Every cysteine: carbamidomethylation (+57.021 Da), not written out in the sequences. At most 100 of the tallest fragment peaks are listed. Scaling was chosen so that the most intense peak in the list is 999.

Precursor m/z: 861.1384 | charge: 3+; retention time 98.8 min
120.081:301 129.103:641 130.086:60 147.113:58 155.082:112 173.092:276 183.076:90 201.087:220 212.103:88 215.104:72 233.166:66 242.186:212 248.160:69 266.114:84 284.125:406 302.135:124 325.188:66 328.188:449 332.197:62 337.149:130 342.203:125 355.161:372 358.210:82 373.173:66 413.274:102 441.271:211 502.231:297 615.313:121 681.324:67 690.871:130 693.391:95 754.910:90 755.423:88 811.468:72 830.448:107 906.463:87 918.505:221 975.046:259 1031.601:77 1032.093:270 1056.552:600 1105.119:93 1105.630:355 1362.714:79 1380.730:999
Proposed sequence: EATAFLLDVLKPNLPEHGFLQTK
Conf.: high, 99%
Molecular formula: C120H189N29O34
Calculated mass: 2580.3952 Da
Explained intensity: 84%
Backbone bonds with an ion: 14 of 22
Explained peaks: 1380.730 (y12), 129.103 (y1-H2O), 1056.552 (y9), 328.188 (int(LDV)), 284.125 (b3-H2O), 355.161 (b4-H2O), 120.081 (imm(F)), 502.231 (b5-H2O), 173.092 (a2), 975.046 (y17^2), 918.505 (y16^2), 201.087 (b2), 242.186 (int(LK)), 441.271 (int(LLDV)), 690.871 (y12^2), 342.203 (int(LLD)), 302.135 (b3), 615.313 (b6-H2O), 830.448 (y7), 693.391 (y6), 1105.119 (y19^2), 183.076 (b2-H2O), 754.910 (y13^2), 212.103 (int(PN)), 358.210 (y3-H2O), 1362.714 (y12-H2O), 1031.601 (y18^2), 811.468 (y14^2), 215.104 (int(DV)), 248.160 (y2), 373.173 (b4), 325.188 (int(PNL)), 332.197 (int(AFL)), 130.086 (y1-NH3), 147.113 (y1)

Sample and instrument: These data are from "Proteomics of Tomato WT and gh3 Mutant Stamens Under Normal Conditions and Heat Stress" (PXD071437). organism=Solanum lycopersicum. Stamens ground, lysed in SDT buffer, FASP tryptic digestion, nano-UPLC coupled to Q Exactive Plus orbitrap mass spectrometer. Recorded for this sample: strain: Micro-Tom; material: stamens from 10 mm floral buds. Proteins were subjected to digestion with trypsin.